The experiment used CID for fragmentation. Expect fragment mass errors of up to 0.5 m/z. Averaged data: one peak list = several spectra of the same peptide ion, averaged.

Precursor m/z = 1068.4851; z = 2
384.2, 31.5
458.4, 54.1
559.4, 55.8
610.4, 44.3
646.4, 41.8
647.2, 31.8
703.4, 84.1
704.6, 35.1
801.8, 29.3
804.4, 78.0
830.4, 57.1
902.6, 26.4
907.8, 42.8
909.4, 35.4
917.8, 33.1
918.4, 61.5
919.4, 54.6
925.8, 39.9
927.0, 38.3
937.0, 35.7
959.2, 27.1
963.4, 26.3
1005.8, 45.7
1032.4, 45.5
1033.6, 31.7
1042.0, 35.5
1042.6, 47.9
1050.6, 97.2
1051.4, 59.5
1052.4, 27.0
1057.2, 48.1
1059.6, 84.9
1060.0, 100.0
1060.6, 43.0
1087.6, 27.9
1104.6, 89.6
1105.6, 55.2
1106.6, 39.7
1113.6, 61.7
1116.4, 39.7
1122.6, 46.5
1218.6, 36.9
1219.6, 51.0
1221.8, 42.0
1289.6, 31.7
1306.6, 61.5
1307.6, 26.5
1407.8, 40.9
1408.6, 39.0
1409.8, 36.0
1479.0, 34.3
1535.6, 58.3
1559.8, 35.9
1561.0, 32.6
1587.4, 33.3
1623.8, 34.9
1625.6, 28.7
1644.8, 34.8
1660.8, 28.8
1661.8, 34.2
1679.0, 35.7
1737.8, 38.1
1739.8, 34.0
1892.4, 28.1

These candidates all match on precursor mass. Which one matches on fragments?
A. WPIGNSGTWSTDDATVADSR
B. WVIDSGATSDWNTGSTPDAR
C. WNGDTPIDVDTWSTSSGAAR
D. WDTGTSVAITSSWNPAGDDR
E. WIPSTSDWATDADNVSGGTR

B
Number of matched b and y ions: 3 for A, 20 for B, 2 for C, 3 for D and 3 for E.

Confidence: confident
Peak annotations: 458.4 [y4], 559.4 [y5], 610.4 [y11++], 646.4 [y6], 703.4 [y7], 704.6 [y7 M+1], 804.4 [y8], 830.4 [b8], 918.4 [y9], 1032.4 [b10], 1033.6 [b10 M+1], 1059.6 [precursor-H2O++], 1087.6 [y10-NH3], 1104.6 [y10], 1105.6 [y10 M+1], 1218.6 [b11], 1219.6 [y11], 1306.6 [y12], 1307.6 [y12 M+1], 1407.8 [y13], 1535.6 [y15], 1660.8 [b16-H2O], 1737.8 [y17]